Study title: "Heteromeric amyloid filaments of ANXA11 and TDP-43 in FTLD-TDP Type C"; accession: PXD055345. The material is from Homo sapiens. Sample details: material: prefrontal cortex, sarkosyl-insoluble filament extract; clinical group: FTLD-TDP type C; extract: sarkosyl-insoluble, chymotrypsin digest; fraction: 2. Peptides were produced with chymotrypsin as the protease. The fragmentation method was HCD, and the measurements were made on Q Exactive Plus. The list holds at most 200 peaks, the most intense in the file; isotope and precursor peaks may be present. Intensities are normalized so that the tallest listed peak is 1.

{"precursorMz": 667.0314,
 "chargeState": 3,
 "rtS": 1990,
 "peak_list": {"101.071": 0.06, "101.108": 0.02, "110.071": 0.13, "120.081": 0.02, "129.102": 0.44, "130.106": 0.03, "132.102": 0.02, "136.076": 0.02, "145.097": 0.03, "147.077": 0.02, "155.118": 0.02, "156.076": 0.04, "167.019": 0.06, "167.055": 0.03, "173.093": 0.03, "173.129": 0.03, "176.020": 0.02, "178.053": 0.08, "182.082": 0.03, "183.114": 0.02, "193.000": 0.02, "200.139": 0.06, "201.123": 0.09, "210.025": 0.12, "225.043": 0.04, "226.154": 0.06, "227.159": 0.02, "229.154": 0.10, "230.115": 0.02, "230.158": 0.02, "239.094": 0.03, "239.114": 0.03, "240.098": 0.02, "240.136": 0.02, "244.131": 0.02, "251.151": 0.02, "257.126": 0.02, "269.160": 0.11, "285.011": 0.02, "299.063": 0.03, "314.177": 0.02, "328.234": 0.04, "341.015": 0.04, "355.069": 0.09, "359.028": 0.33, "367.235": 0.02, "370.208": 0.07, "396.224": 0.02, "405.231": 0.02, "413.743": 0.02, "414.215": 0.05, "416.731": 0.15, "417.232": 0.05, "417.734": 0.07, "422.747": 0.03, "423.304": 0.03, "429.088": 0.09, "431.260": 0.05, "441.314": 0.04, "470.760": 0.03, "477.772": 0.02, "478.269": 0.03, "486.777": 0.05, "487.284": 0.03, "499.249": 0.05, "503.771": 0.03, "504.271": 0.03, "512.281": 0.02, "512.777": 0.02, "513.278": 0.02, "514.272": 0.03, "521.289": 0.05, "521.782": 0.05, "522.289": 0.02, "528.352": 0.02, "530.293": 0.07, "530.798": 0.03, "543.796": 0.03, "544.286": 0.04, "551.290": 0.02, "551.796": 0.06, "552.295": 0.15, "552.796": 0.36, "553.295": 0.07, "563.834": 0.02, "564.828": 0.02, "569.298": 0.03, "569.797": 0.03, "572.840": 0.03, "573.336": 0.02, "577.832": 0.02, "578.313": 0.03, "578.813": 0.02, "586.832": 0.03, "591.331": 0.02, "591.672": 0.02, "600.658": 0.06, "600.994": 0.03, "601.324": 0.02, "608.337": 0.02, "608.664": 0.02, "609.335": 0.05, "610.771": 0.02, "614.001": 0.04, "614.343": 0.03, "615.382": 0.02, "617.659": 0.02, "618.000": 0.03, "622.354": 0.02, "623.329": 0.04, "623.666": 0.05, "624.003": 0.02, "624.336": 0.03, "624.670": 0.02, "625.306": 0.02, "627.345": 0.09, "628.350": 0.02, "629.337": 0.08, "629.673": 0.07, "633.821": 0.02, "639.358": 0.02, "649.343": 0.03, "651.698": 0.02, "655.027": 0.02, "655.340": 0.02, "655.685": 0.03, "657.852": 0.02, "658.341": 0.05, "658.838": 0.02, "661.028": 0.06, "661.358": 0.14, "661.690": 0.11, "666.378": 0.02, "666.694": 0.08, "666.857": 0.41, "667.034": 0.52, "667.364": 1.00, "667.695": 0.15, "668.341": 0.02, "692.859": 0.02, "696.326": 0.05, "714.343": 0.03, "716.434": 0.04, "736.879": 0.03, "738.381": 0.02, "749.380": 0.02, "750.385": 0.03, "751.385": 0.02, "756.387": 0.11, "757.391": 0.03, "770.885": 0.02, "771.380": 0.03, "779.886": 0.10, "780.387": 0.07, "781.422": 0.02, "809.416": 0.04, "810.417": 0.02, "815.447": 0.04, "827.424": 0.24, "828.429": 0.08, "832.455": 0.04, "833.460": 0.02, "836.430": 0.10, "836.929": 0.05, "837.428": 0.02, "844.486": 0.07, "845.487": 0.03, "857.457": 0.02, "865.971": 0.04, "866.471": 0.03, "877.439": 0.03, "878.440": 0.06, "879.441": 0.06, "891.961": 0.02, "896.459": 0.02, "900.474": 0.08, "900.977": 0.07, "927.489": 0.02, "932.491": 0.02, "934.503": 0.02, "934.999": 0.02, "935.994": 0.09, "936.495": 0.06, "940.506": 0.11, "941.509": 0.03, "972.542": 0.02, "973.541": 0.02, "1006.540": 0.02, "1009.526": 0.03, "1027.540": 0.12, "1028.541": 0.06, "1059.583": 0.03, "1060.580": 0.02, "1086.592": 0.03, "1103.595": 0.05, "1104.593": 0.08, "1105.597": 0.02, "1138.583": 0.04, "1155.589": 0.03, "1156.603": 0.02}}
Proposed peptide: KAKLSSTQQSLAEKETHL (99%)
Elemental formula: C85H147N25O30; Precursor mass error: -1.1 ppm; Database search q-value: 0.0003; From protein: ELKS/Rab6-interacting/CAST family member 1 (ERC1, Q8IUD2); Protein positions: 892-909; Organism: Homo sapiens; Measured neutral mass: 1998.072 Da; Termini: one end was not made by the enzyme; Order not fixed by the main ion series: none
Interpreted peaks:
| m/z | ion |
|---|---|
| 101.07 | immonium Q |
| 101.11 | a1 |
| 110.07 | immonium H |
| 132.10 | y1 |
| 173.13 | internal LS-CO |
| 183.11 | b2-NH3 |
| 200.14 | b2 |
| 201.12 | internal LS |
| 230.12 | internal TQ |
| 239.11 | internal TH |
| 251.15 | y2-H2O |
| 257.13 | internal QQ |
| 269.16 | y2 |
| 314.18 | y5(2+) |
| 328.23 | b3 |
| 370.21 | y3 |
| 413.74 | b8-H2O(2+) |
| 414.22 | y7(2+) |
| 422.75 | b8(2+) |
| 423.30 | b4-H2O |
| 441.31 | b4 |
| 470.76 | y8(2+) |
| 477.77 | b9-H2O(2+) |
| 478.27 | b9-NH3(2+) |
| 486.78 | b9(2+) |
| 499.25 | y4 |
| 514.27 | y9(2+) |
| 521.29 | b10-H2O(2+) |
| 521.78 | b10-NH3(2+) |
| 522.29 | b10-NH3(2+) isotope |
| 528.35 | b5 |
| 530.29 | b10(2+) |
| 530.80 | b10(2+) isotope |
| 569.30 | y10-H2O(2+) |
| 569.80 | y10-H2O(2+) isotope |
| 577.83 | b11-H2O(2+) |
| 586.83 | b11(2+) |
| 600.66 | y16(3+) |
| 600.99 | y16(3+) isotope |
| 601.32 | y16(3+) 2nd isotope |
| 609.34 | y5-H2O |
| 615.38 | b6 |
| 622.35 | b12(2+) |
| 624.34 | y17(3+) |
| 624.67 | y17(3+) isotope |
| 627.35 | y5 |
| 628.35 | y5 isotope |
| 633.82 | y11-NH3(2+) |
| 661.03 | parent-H2O(3+) |
| 661.36 | parent-NH3(3+) |
| 661.69 | parent-NH3(3+) isotope |
| 667.03 | parent(3+) |
| 667.36 | parent(3+) isotope |
| 667.70 | parent(3+) 2nd isotope |
| 692.86 | y12(2+) |
| 716.43 | b7 |
| 738.38 | y6-H2O |
| 756.39 | y6 |
| 757.39 | y6 isotope |
| 770.89 | y14-H2O(2+) |
| 771.38 | y14-NH3(2+) |
| 779.89 | y14(2+) |
| 780.39 | y14(2+) isotope |
| 809.42 | y7-H2O |
| 810.42 | y7-H2O isotope |
| 815.45 | b15(2+) |
| 827.42 | y7 |
| 828.43 | y7 isotope |
| 836.43 | y15(2+) |
| 836.93 | y15(2+) isotope |
| 837.43 | y15(2+) 2nd isotope |
| 844.49 | b8 |
| 845.49 | b8 isotope |
| 857.46 | b16-NH3(2+) |
| 865.97 | b16(2+) |
| 866.47 | b16(2+) isotope |
| 891.96 | y16-NH3(2+) |
| 900.47 | y16(2+) |
| 900.98 | y16(2+) isotope |
| 927.49 | y17-NH3(2+) |
| 934.50 | b17(2+) |
| 935.00 | b17(2+) isotope |
| 935.99 | y17(2+) |
| 936.50 | y17(2+) isotope |
| 940.51 | y8 |
| 941.51 | y8 isotope |
| 972.54 | b9 |
| 973.54 | b9 isotope |
| 1009.53 | y9-H2O |
| 1027.54 | y9 |
| 1028.54 | y9 isotope |
| 1059.58 | b10 |
| 1060.58 | b10 isotope |
| 1138.58 | y10-NH3 |
| 1155.59 | y10 |